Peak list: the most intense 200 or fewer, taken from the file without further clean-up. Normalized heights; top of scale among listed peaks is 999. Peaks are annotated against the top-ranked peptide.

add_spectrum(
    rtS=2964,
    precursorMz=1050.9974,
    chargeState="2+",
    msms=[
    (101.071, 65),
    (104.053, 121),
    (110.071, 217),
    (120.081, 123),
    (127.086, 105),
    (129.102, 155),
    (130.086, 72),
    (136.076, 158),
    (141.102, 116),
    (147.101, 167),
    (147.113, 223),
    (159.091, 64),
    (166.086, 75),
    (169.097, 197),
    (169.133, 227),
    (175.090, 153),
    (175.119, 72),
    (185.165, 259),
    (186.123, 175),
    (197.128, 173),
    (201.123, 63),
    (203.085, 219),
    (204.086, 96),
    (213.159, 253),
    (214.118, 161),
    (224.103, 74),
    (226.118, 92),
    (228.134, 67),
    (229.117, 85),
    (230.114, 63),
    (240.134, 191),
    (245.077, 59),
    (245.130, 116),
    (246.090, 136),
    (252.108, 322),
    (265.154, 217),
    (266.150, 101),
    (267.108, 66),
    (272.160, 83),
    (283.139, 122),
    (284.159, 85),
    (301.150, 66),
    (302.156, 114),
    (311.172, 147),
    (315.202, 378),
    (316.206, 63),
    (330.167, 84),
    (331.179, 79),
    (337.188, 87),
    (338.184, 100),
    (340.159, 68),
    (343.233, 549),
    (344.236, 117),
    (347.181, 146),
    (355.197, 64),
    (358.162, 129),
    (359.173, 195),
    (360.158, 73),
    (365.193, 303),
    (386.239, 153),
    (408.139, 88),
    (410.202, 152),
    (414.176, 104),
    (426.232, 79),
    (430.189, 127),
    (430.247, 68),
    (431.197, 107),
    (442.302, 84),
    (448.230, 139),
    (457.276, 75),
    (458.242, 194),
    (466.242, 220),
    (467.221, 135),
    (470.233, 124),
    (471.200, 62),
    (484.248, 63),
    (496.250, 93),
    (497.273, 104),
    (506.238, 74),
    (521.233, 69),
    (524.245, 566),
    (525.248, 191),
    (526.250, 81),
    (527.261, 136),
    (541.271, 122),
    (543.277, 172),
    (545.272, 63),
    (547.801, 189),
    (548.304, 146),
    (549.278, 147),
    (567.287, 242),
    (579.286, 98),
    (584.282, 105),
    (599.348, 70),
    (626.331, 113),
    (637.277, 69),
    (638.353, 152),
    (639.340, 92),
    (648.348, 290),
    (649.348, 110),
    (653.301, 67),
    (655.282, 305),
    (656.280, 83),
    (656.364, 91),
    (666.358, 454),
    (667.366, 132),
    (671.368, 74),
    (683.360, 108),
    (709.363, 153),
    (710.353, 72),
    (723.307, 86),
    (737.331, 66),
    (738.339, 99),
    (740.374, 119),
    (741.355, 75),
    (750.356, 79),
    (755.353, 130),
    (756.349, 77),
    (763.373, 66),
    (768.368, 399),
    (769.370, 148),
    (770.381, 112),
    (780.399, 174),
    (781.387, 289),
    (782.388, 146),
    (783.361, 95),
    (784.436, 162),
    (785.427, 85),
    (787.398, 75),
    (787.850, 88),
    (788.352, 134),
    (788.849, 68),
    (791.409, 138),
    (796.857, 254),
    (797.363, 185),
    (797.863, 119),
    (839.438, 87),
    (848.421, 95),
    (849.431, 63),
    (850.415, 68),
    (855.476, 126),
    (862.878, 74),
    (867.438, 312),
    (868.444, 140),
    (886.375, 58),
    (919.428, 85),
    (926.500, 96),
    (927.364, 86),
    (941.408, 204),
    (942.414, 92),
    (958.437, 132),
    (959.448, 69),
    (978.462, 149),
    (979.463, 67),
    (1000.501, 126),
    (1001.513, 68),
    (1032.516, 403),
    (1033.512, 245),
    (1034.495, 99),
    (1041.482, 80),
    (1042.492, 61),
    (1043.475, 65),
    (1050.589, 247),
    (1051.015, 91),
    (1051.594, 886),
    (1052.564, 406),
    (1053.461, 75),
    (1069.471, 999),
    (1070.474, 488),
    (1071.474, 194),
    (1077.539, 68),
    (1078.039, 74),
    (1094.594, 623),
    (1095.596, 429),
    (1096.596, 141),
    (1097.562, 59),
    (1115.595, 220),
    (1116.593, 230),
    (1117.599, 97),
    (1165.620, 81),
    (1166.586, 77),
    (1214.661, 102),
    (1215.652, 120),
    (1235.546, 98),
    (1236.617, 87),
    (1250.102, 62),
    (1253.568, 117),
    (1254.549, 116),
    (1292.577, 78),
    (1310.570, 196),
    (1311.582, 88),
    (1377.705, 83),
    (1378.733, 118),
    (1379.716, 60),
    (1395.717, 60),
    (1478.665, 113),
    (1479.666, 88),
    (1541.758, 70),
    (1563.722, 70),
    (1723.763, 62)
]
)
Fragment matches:
166.086,y1 +F
265.154,y2 +V
791.409,y8
1032.516,y11 +PSG
252.108,b2 +HN
365.193,b3 +I
466.242,b4 +T
567.287,b5 +T
666.358,b6 +V
781.387,b7 +D
941.408,b8 +C(+57.02)
1069.471,b9 +Q
1310.570,b12 +PSG
1478.665,b14 +PA
796.857,b16²⁺ +GG
1723.763,b17 +M
347.181,b3-H2O
448.230,b4-H2O
549.278,b5-H2O
648.348,b6-H2O
763.373,b7-H2O
1235.546,b11-H2O
1292.577,b12-H2O
787.850,b16-H2O²⁺
1041.482,a9
226.118,internal GPA
246.090,internal GGM
283.139,internal GPAG
359.173,internal GGML
410.202,internal PSGPA
414.176,internal PAGGM
467.221,internal PSGPAG
527.261,internal PAGGML
101.071,imm. Q
104.053,imm. M
110.071,imm. H
120.081,imm. F
649.348,b6-H2O 13C
667.366,b6 13C
782.388,b7 13C
788.352,b16-H2O²⁺ 13C
788.849,b16-H2O²⁺ 13C2
797.363,b16²⁺ 13C
797.863,b16²⁺ 13C2
942.414,b8 13C
1033.512,y11 13C
1042.492,a9 13C
1070.474,b9 13C
1071.474,b9 13C2
1311.582,b12 13C
1479.666,b14 13C
Top candidate: HNITTVDC(+57.02)QPSGPAGGMLVF (prob. 99%)
Modified residues: carbamidomethylation on C8
Chemical formula: C90H141N25O29S2
Precursor mass error: +1.6 ppm
Explained intensity: 32%
Backbone bonds with an ion: 14 of 19
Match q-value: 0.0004
Cleavage: one end was not made by the enzyme
Order not fixed by the main ion series: H1-N2, P10-G12, P13-A14

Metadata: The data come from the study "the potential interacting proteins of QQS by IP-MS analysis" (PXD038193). Biological source: Arabidopsis thaliana. Experimental condition: material: anthers; time: flower stage 12-15; genotype: QQS overexpression (35S:QQS-GFP); extract: anti-GFP immunoprecipitation. The proteins underwent trypsin digestion. The instrument in this experiment was LTQ; ions were fragmented by HCD.